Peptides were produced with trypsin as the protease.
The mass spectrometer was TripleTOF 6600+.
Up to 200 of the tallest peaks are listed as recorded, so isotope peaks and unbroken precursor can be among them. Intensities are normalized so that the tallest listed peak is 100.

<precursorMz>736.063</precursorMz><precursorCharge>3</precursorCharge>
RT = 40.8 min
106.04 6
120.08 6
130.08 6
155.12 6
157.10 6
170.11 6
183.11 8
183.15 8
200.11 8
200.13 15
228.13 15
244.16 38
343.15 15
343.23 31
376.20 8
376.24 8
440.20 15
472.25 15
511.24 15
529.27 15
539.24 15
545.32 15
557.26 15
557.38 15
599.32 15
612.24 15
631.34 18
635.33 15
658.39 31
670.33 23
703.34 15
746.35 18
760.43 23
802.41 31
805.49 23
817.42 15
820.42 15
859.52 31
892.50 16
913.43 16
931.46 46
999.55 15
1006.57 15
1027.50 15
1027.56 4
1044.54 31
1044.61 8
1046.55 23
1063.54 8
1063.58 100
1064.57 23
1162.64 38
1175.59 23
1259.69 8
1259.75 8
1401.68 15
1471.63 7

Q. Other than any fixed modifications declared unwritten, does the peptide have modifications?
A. None to report.

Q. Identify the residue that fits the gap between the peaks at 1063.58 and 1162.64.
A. A difference of 99.06 is observed; it matches valine (V), residue mass 99.07.

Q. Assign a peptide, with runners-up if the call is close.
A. NLFGIAADELVGNSFTTIVPK
Probability: 0.99

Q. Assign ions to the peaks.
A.
y2	244.16
y3	343.23
y7	805.49
y8	892.50
y9	1006.57
y10	1063.58
y11	1162.64
y20 2+	1046.55
b2	228.13
b5	545.32
b8	802.41
b9	931.46
b10	1044.54
b14	1401.68
b6-NH3	599.32
b9-H2O	913.43
b10-NH3	1027.50
int VG	157.10
imm. F	120.08

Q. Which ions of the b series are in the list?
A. b2, b5, b8, b9, b10 and b14.

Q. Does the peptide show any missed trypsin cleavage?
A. No missed cleavages.

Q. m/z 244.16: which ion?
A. At m/z 244.16 the ion is y2, which denotes the last 2 residues (PK), charge 1+.

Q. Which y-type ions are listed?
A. y2, y3, y7, y8, y9, y10, y11 and y20.